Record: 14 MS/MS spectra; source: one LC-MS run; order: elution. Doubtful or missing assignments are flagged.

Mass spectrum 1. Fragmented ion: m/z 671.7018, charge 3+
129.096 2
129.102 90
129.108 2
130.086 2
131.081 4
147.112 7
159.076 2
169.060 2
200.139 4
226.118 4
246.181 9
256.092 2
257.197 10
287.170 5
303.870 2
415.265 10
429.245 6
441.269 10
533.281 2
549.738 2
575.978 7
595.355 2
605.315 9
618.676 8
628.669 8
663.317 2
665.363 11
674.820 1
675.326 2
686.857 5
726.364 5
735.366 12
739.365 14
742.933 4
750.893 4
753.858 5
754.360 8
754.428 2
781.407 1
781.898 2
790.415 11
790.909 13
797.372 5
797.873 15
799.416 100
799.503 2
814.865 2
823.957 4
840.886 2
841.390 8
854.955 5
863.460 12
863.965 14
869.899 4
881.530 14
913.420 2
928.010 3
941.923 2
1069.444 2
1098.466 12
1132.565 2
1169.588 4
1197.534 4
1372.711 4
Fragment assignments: 147.112 (y1+ +K); 429.245 (y4+ +PGQ); 881.530 (y8+); 441.269 (y8++); 1372.711 (y13+); 686.857 (y13++); 750.893 (y14++ +Q); 799.416 (y15++ +P); 863.460 (y16++ +K); 575.978 (y16+++); 618.676 (y17+++ +K); 159.076 (b2+ +SA); 287.170 (b3+ +K); 415.265 (b4+ +K); 129.102 (y1-H2O+); 130.086 (y1-NH3+); 790.415 (y15-H2O++); 790.909 (y15-NH3++); 854.955 (y16-NH3++); 131.081 (a2+); 665.363 (p-H2O+++); 200.139 (int(AK)); 226.118 (int(PQ)); 257.197 (int(KK)); 863.965 (y16++ isotope)
Putative peptide: SAKKPQSSSTEPARKPGQK via the M+1 peak, 0.90
Precursor neutral mass: 2012.084 Da (M+1 peak)

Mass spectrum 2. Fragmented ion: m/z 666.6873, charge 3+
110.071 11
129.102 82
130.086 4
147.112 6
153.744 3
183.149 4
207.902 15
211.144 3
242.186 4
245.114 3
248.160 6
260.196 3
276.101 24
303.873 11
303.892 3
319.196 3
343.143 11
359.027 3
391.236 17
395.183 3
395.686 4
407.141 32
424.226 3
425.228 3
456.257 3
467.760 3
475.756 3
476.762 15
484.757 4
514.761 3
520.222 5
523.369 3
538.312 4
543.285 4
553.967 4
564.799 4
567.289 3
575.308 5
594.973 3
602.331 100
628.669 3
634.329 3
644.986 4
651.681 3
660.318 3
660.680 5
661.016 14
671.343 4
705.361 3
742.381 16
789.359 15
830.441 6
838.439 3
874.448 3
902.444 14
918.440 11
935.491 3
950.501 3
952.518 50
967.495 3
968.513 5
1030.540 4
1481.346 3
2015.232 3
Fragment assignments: 147.112 (y1+ +K); 248.160 (y2+ +T); 319.196 (y3+ +A); 456.257 (y4+ +H); 543.285 (y5+ +S); 671.343 (y6+ +Q); 742.381 (y7+ +A); 968.513 (y9+ +P(ox)L); 484.757 (y9++); 838.439 (y15++); 660.318 (b6+); 789.359 (b7+ +E); 395.183 (b7++); 902.444 (b8+ +I); 1030.540 (b9+ +K); 129.102 (y1-H2O+); 130.086 (y1-NH3+); 950.501 (y9-H2O+); 475.756 (y9-H2O++); 874.448 (a8+); 660.680 (p-H2O+++); 661.016 (p-NH3+++); 110.071 (Imm-H)
Putative peptide: KGHHEAEIKP(ox)LAQSHATK, 0.40 or KGHHEAELKP(ox)LAQSHATK, 0.30
Mass alone cannot separate the I and L versions.
Precursor neutral mass: 1997.040 Da

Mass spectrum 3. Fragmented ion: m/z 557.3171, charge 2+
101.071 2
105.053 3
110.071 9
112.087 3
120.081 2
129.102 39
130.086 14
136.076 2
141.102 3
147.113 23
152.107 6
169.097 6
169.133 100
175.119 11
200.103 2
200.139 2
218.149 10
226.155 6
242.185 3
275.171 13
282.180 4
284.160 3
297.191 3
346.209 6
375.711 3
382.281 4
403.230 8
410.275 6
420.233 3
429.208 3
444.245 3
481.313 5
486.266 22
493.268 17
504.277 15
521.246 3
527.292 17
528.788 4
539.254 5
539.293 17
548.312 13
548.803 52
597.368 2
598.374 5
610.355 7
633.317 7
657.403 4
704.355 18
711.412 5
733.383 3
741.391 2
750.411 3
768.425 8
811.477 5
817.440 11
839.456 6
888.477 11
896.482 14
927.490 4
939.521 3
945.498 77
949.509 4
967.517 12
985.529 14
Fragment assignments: 147.113 (y1+ +K); 218.149 (y2+ +A); 444.245 (y4+ +EP); 704.355 (y6+ +FP(ox)); 817.440 (y7+ +L); 888.477 (y8+ +A); 985.529 (y9+ +P); 493.268 (y9++); 226.155 (b2+ +KP); 297.191 (b3+ +A); 410.275 (b4+ +L); 896.482 (b8+); 967.517 (b9+ +A); 129.102 (y1-H2O+); 130.086 (y1-NH3+); 200.139 (y2-H2O+); 949.509 (b9-H2O+); 382.281 (a4+); 939.521 (a9+); 548.312 (p-H2O++); 548.803 (p-NH3++); 282.180 (int(PAL)); 120.081 (Imm-F)
Putative peptide: KPALFP(ox)EPAK, 0.60 or KPALFPEP(ox)AK, 0.10
The peaks do not settle the modification site.
Precursor neutral mass: 1112.620 Da

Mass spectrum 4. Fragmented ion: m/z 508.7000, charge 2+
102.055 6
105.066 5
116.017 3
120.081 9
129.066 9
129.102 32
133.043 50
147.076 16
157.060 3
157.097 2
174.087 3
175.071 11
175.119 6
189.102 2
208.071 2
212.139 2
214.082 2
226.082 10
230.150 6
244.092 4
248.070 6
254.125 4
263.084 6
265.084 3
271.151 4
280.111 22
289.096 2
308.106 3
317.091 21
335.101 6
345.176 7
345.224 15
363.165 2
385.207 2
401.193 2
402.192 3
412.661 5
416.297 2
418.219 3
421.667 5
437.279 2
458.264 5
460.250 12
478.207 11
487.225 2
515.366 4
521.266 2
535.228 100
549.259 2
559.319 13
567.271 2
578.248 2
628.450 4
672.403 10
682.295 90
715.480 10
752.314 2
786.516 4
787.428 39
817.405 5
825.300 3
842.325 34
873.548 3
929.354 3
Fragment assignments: 265.084 (y2+ +MD); 478.207 (y4+ +GR); 535.228 (y5+ +G); 682.295 (y6+ +F); 842.325 (y7+ +C(cam)); 421.667 (y7++); 929.354 (y8+ +S); 175.071 (b2+ +SS); 335.101 (b3+ +C(cam)); 752.314 (b7+); 825.300 (y7-NH3+); 412.661 (y7-H2O++); 157.060 (b2-H2O+); 317.091 (b3-H2O+); 147.076 (a2+); 248.070 (int(SC(cam))); 271.151 (int(GGR)); 280.111 (int(C(cam)F-CO)); 308.106 (int(C(cam)F)); 402.192 (int(GGRM)); 418.219 (int(FGGR)); 120.081 (Imm-F); 133.043 (Imm-C(cam))
Putative peptide: SSC(cam)FGGRMD, 0.99
Precursor neutral mass: 1015.385 Da | Termini: one end was not made by the enzyme

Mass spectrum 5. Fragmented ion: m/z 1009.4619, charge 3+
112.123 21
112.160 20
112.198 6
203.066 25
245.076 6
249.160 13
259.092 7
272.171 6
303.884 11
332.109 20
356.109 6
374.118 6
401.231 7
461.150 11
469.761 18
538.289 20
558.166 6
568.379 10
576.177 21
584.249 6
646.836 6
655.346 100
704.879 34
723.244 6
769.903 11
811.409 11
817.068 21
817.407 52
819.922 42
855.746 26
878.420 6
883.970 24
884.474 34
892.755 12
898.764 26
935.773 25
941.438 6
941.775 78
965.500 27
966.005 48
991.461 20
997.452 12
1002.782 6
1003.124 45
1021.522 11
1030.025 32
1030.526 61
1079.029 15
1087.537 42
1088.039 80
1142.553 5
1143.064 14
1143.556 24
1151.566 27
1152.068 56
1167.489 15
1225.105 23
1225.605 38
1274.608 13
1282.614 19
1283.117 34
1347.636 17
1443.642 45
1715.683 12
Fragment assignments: 272.171 (y2+ +PR); 401.231 (y6++); 469.761 (y7++ +H); 538.289 (y8++ +H); 655.346 (y10++ +PH); 704.879 (y11++ +V); 819.922 (y13++ +TE); 883.970 (y14++ +K); 965.500 (y15++ +Y); 1030.025 (y16++ +E); 1087.537 (y17++ +D); 1151.566 (y18++ +Q); 1225.105 (y19++ +F); 1282.614 (y20++ +D); 941.438 (y22+++ +EE); 203.066 (b2+ +SD); 332.109 (b3+ +E); 461.150 (b4+ +E); 576.177 (b5+ +D); 723.244 (b6+ +F); 1715.683 (b14+); 646.836 (y10-NH3++); 811.409 (y13-NH3++); 1079.029 (y17-NH3++); 1142.553 (y18-H2O++); 558.166 (b5-H2O+); 1002.782 (p-H2O+++); 1003.124 (p-NH3+++); 245.076 (int(DE)); 259.092 (int(EE)); 356.109 (int(DEE-H2O)); 374.118 (int(DEE)); 884.474 (y14++ isotope); 941.775 (y22+++ isotope); 966.005 (y15++ isotope); 1030.526 (y16++ isotope); 1088.039 (y17++ isotope); 1143.064 (y18-H2O++ isotope); 1143.556 (y18-H2O++ 2nd isotope); 1152.068 (y18++ isotope); 1225.605 (y19++ isotope); 1283.117 (y20++ isotope)
Putative peptide: SDEEDFQDEYKTEVPHHHHHRVPR via the M+2 peak, 0.98
Precursor neutral mass: 3025.364 Da (M+2 peak)

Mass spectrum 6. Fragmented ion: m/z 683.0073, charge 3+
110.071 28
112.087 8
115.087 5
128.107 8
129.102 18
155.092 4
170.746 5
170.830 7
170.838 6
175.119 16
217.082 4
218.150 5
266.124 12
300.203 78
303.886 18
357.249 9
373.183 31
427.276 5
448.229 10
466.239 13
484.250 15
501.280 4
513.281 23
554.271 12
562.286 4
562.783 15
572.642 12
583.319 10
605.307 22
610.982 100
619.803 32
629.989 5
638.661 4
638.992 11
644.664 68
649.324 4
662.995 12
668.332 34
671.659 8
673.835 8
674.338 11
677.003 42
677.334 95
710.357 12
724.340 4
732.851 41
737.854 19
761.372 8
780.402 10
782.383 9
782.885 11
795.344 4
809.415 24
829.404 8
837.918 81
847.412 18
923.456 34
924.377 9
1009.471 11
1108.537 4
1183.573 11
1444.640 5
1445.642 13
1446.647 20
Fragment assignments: 484.250 (y4+); 562.783 (y9++); 619.803 (y10++ +N); 732.851 (y12++ +PE); 837.918 (y14++ +PL); 610.982 (y15+++ +R); 649.324 (y16+++ +D); 217.082 (b2+ +TD); 373.183 (b3+ +R); 583.319 (b5+ +PL); 809.415 (b7+ +PE); 923.456 (b8+ +N); 1183.573 (b10+ +PY); 782.383 (b13++ +HSR); 466.239 (y4-H2O+); 710.357 (y6-NH3+); 847.412 (y7-NH3+); 554.271 (y9-NH3++); 724.340 (y12-NH3++); 829.404 (y14-NH3++); 677.003 (p-H2O+++); 677.334 (p-NH3+++); 110.071 (Imm-H); 112.087 (Imm-R-NH3); 782.885 (b13++ isotope)
Putative peptide: TDRPLPENPYHSRPRPD, 0.90
Precursor neutral mass: 2046.000 Da | Termini: one end was not made by the enzyme

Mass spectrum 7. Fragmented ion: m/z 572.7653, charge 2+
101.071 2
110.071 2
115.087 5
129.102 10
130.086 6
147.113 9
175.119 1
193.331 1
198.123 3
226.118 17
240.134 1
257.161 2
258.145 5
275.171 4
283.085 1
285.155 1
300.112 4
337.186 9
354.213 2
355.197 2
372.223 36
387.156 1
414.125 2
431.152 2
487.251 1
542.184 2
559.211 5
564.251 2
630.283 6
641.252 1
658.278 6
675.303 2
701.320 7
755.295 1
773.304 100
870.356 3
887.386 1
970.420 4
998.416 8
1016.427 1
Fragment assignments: 147.113 (y1+ +K); 275.171 (y2+ +Q); 372.223 (y3+ +P); 487.251 (y4+ +D); 300.112 (b2+ +C(pyrocam)R); 431.152 (b3+ +M); 559.211 (b4+ +Q); 658.278 (b5+ +V); 773.304 (b6+ +D); 387.156 (b6++); 870.356 (b7+ +P); 998.416 (b8+ +Q); 129.102 (y1-H2O+); 130.086 (y1-NH3+); 257.161 (y2-H2O+); 258.145 (y2-NH3+); 354.213 (y3-H2O+); 355.197 (y3-NH3+); 283.085 (b2-NH3+); 414.125 (b3-NH3+); 542.184 (b4-NH3+); 641.252 (b5-NH3+); 755.295 (b6-H2O+); 630.283 (a5+); 970.420 (a8+); 564.251 (p-NH3++); 198.123 (int(PQ-CO)); 226.118 (int(PQ)); 101.071 (Imm-Q)
Putative peptide: C(pyrocam)RMQVDPQK, 0.75
Precursor neutral mass: 1143.516 Da

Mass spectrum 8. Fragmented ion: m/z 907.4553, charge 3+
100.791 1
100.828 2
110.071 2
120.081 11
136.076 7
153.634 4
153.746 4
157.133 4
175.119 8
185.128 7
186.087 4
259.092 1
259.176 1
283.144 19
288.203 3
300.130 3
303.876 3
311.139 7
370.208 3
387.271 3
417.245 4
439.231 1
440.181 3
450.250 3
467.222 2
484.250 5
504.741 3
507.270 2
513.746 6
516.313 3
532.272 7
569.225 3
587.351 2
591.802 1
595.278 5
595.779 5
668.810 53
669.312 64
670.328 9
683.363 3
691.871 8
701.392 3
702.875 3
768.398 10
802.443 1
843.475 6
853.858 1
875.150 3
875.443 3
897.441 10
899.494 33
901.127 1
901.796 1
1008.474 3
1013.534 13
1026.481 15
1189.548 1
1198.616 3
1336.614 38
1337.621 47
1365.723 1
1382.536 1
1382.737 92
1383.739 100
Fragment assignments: 175.119 (y1+ +R); 417.245 (y3+ +LE); 532.272 (y4+ +D); 768.398 (y6+ +VH); 897.441 (y7+ +E); 1026.481 (y8+ +E); 513.746 (y8++); 1189.548 (y9+ +Y); 595.278 (y9++); 1336.614 (y10+ +F); 668.810 (y10++); 1383.739 (b12+); 1008.474 (y8-H2O+); 504.741 (y8-H2O++); 1365.723 (b12-H2O+); 683.363 (b12-H2O++); 259.092 (int(EE)); 283.144 (int(FY-CO)); 311.139 (int(FY)); 439.231 (int(KFY)); 440.181 (int(FYE)); 569.225 (int(FYEE)); 110.071 (Imm-H); 120.081 (Imm-F); 136.076 (Imm-Y); 595.779 (y9++ isotope); 669.312 (y10++ isotope); 1337.621 (y10+ isotope)
Putative peptide: NLQVKC(cam)AQIEAKFYEEVHDLER via the M+1 peak, 0.90
Precursor neutral mass: 2719.344 Da (M+1 peak)

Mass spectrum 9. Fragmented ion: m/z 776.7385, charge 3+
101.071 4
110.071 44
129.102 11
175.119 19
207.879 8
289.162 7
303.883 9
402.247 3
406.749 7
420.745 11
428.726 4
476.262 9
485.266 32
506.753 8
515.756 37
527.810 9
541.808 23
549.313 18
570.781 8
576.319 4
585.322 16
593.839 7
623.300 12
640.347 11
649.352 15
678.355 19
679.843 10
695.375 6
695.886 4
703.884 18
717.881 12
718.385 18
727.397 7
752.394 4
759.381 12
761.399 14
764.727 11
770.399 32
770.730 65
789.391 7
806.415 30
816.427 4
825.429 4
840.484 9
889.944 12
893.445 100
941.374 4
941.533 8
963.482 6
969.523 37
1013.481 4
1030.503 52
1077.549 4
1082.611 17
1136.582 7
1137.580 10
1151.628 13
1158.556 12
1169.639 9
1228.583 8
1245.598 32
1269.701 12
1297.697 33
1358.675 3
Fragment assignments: 175.119 (y1+ +R); 289.162 (y2+ +N); 402.247 (y3+ +I); 549.313 (y4+ +F); 678.355 (y5+ +E); 806.415 (y6+ +Q); 893.445 (y7+ +S); 1030.503 (y8+ +H); 515.756 (y8++); 1158.556 (y9+ +Q); 1245.598 (y10+ +S); 623.300 (y10++); 1358.675 (y11+ +I); 679.843 (y11++); 727.397 (b6+); 840.484 (b7+ +L); 420.745 (b7++); 969.523 (b8+ +E); 485.266 (b8++); 1082.611 (b9+ +I); 541.808 (b9++); 1169.639 (b10+ +S); 585.322 (b10++); 1297.697 (b11+ +Q); 649.352 (b11++); 717.881 (b12++ +H); 761.399 (b13++ +S); 825.429 (b14++ +Q); 889.944 (b15++ +E); 963.482 (b16++ +F); 789.391 (y6-NH3+); 1013.481 (y8-NH3+); 506.753 (y8-H2O++); 570.781 (y9-H2O++); 476.262 (b8-H2O++); 1151.628 (b10-H2O+); 576.319 (b10-H2O++); 640.347 (b11-H2O++); 752.394 (b13-H2O++); 816.427 (b14-H2O++); 941.533 (a8+); 1269.701 (a11+); 770.399 (p-H2O+++); 770.730 (p-NH3+++); 101.071 (Imm-Q); 110.071 (Imm-H); 718.385 (b12++ isotope)
Putative peptide: RKHTGFLEISQHSQEFINR via the M+1 peak, 0.99
Precursor neutral mass: 2327.194 Da (M+1 peak)

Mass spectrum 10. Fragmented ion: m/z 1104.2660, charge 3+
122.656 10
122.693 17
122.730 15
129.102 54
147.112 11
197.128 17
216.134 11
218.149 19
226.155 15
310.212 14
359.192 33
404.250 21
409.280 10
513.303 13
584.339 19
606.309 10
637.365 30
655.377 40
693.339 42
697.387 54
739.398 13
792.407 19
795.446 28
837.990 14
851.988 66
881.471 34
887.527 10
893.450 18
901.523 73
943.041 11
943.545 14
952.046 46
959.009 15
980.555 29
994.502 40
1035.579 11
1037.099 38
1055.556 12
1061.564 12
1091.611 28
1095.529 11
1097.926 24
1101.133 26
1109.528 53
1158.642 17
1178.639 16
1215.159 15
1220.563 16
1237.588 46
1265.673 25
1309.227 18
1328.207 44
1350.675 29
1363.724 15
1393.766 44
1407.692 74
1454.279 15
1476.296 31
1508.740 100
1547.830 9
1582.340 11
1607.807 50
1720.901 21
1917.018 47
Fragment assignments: 147.112 (y1+ +K); 218.149 (y2+ +A); 404.250 (y4+ +SV); 606.309 (y6+ +SD); 693.339 (y7+ +S); 792.407 (y8+ +V); 893.450 (y9+ +T); 994.502 (y10+ +T); 1109.528 (y11+ +D); 1237.588 (y12+ +Q); 1350.675 (y13+ +L); 1407.692 (y14+ +G); 1508.740 (y15+ +T); 1607.807 (y16+ +V); 1720.901 (y17+ +I); 1917.018 (y19+ +PV); 959.009 (y19++); 1215.159 (y24++); 1328.207 (y26++ +PE); 1363.724 (y27++ +A); 1476.296 (y29++ +PK); 359.192 (b3+ +KTE); 584.339 (b5+ +PK); 655.377 (b6+ +A); 881.471 (b8+ +PE); 1091.611 (b10+ +PI); 1178.639 (b11+ +S); 1265.673 (b12+ +S); 1393.766 (b13+ +K); 697.387 (b13++); 795.446 (b15++ +PV); 851.988 (b16++ +I); 901.523 (b17++ +V); 952.046 (b18++ +T); 980.555 (b19++ +G); 1037.099 (b20++ +L); 1101.133 (b21++ +Q); 1158.642 (b22++ +D); 1309.227 (b25++ +TTV); 1582.340 (b31++); 129.102 (y1-H2O+); 1220.563 (y12-NH3+); 637.365 (b6-H2O+); 943.041 (b18-H2O++); 1097.926 (p-H2O+++); 197.128 (int(PV)); 216.134 (int(SK)); 226.155 (int(PK)); 310.212 (int(PVI)); 409.280 (int(PVIV)); 513.303 (int(PISSK)); 943.545 (b18-H2O++ isotope)
Putative peptide: KTEPKAPEPISSKPVIVTGLQDTTVSSDSVAK via the M+1 peak, 0.99
Precursor neutral mass: 3309.776 Da (M+1 peak)

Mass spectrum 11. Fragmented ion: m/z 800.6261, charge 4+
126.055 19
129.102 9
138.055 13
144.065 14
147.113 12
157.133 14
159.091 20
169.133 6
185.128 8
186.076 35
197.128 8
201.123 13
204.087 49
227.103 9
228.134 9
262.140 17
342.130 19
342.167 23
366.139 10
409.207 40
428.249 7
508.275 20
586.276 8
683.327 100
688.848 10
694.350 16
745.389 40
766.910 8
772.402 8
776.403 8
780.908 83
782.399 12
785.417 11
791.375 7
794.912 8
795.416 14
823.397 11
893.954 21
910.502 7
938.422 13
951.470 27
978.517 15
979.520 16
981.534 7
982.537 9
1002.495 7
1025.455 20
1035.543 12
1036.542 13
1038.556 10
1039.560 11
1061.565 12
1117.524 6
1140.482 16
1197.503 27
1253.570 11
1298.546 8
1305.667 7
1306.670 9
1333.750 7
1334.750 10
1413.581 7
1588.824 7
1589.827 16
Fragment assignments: 147.113 (y1+ +K); 262.140 (y2+ +D); 409.207 (y3+ +F); 508.275 (y4+ +V); 694.350 (y5+ +W); 823.397 (y6+ +E); 938.422 (y7+ +D); 1025.455 (y8+ +S); 1140.482 (y9+ +D); 1197.503 (y10+ +G); 1298.546 (y11+ +T); 1413.581 (y12+ +D); 185.128 (b2+ +AI); 586.276 (b6+); 785.417 (b8+ +KA); 745.389 (b15++); 780.908 (b16++ +A); 893.954 (b18++ +PE); 951.470 (b19++ +D); 1253.570 (b25++); 129.102 (y1-H2O+); 772.402 (b16-NH3++); 157.133 (a2+); 227.103 (int(PE)); 342.130 (int(PED)); 159.091 (Imm-W)
Putative peptide: AITQGN(deam)KAPARPAPDAPEDTGDSDEWVFDK, 0.65 or AITQ(deam)GNKAPARPAPDAPEDTGDSDEWVFDK, 0.30
The peaks do not settle the modification site.
Precursor neutral mass: 3198.475 Da

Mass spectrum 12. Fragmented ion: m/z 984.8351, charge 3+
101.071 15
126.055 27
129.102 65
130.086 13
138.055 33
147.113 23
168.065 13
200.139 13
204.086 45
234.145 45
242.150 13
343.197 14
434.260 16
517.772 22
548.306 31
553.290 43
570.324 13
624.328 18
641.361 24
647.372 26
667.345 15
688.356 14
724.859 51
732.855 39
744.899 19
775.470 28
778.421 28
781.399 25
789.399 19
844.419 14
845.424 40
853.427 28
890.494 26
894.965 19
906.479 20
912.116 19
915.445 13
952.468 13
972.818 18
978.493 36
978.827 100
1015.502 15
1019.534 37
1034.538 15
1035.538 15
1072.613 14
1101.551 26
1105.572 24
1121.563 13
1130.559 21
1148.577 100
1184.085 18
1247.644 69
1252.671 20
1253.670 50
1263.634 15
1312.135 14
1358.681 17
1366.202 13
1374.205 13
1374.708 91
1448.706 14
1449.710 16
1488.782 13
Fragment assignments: no assignments
Putative peptide: no peptide assigned
Precursor neutral mass: 2951.483 Da

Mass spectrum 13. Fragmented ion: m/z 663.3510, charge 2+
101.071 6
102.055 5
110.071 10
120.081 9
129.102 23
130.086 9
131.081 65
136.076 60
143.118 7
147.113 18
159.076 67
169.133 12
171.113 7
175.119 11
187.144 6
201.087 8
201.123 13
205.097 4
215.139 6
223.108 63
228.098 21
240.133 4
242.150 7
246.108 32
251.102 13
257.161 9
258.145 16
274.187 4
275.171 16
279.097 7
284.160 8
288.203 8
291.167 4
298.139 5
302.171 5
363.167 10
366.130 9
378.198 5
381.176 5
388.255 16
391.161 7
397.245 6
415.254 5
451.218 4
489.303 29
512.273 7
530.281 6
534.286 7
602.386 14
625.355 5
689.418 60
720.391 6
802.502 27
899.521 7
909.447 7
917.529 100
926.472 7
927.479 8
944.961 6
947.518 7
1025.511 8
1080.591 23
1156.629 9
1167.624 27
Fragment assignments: 147.113 (y1+ +K); 275.171 (y2+ +Q); 388.255 (y3+ +L); 489.303 (y4+ +T); 602.386 (y5+ +L); 689.418 (y6+ +S); 802.502 (y7+ +L); 917.529 (y8+ +N(deam)); 1080.591 (y9+ +Y); 1167.624 (y10+ +S); 159.076 (b2+ +SA); 246.108 (b3+ +S); 129.102 (y1-H2O+); 130.086 (y1-NH3+); 257.161 (y2-H2O+); 258.145 (y2-NH3+); 899.521 (y8-H2O+); 228.098 (b3-H2O+); 391.161 (b4-H2O+); 131.081 (a2+); 187.144 (int(LT-CO)); 201.123 (int(LS)); 215.139 (int(LT)); 223.108 (int(SY-CO)); 242.150 (int(LQ)); 251.102 (int(SY)); 279.097 (int(YN(deam))); 284.160 (int(SLT-H2O)); 302.171 (int(SLT)); 366.130 (int(SYN(deam))); 415.254 (int(LSLT)); 101.071 (Imm-Q); 136.076 (Imm-Y)
Putative peptide: SASYN(deam)LSLTLQK, 0.99
Precursor neutral mass: 1324.687 Da

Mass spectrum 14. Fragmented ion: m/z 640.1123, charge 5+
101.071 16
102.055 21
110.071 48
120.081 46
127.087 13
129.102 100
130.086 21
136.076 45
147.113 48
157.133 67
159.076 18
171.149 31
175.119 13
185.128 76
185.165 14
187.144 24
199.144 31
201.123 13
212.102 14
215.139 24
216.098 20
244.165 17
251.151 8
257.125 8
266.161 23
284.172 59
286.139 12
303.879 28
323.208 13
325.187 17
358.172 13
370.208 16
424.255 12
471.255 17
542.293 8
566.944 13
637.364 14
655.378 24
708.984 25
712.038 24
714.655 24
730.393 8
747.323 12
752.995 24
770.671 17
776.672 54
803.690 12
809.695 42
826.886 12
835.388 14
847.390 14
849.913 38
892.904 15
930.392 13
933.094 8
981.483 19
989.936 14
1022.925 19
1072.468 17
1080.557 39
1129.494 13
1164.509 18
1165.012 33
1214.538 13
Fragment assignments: 147.113 (y1+ +K); 284.172 (y2+ +H); 835.388 (y14++); 892.904 (y15++ +D); 989.936 (y17++ +GH); 714.655 (y18+++ +Y); 752.995 (y19+++ +D); 1164.509 (y20++ +A); 776.672 (y20+++); 809.695 (y21+++ +V); 847.390 (y22+++ +L); 185.128 (b2+ +IA); 655.378 (b8+); 129.102 (y1-H2O+); 130.086 (y1-NH3+); 266.161 (y2-H2O+); 826.886 (y14-NH3++); 637.364 (b8-H2O+); 157.133 (a2+); 159.076 (int(TG)); 187.144 (int(LT-CO)); 215.139 (int(LT)); 216.098 (int(TGG)); 257.125 (int(GGAA)); 286.139 (int(VAD)); 110.071 (Imm-H); 120.081 (Imm-F); 136.076 (Imm-Y); 1165.012 (y20++ isotope)
Putative peptide: IALTGGAALVADYGHDGTKTDTFRGFC(cam)DHK via the M+2 peak, 0.90
Precursor neutral mass: 3195.525 Da (M+2 peak)

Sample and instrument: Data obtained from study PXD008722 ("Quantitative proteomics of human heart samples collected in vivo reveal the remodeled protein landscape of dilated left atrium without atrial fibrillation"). Material from Homo sapiens was analysed. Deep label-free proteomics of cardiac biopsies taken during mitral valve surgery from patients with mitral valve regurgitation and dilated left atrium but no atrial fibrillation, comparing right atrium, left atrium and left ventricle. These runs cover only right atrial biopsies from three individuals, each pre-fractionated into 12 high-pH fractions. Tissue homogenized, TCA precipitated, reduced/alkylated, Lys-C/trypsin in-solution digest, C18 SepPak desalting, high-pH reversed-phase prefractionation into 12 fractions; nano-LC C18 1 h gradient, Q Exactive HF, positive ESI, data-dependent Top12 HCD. Recorded for this sample: material: right atrium biopsy; clinical group: mitral valve regurgitation; fraction: 4. Protease: trypsin. The fragmentation method was HCD.